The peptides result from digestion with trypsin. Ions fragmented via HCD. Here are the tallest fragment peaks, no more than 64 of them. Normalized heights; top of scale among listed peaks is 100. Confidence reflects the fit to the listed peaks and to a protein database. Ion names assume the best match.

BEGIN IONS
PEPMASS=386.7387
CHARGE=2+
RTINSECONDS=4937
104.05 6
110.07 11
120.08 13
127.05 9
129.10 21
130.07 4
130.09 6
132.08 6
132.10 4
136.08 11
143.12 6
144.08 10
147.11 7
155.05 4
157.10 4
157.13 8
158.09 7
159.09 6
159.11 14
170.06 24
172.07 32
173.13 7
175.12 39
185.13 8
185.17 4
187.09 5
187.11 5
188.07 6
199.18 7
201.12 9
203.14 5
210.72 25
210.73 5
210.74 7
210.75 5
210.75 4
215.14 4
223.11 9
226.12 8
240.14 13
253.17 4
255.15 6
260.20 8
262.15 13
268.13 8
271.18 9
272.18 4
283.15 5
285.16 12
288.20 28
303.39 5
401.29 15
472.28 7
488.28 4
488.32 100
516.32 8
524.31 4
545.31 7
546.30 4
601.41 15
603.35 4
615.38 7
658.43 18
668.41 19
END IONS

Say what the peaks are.
a2 144.08, b2-NH3 155.05, y1-NH3 158.09, b2 172.07, int IS-CO 173.13, y1 175.12, int IS 201.12, b3-NH3 268.13, y2-NH3 271.18, b3 285.16, y2 288.20, y3 401.29, y4 488.32, y5 601.41, y6 658.43

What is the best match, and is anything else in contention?
- NGISLLR, 0.99

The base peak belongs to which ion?
The annotation at m/z 488.32 is y4, which stands for the last 4 residues (SLLR), charge 1+.

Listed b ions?
b2 and b3.

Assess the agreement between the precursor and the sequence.
Taking 386.7374 as the calculated m/z, the error equals +3.3 ppm.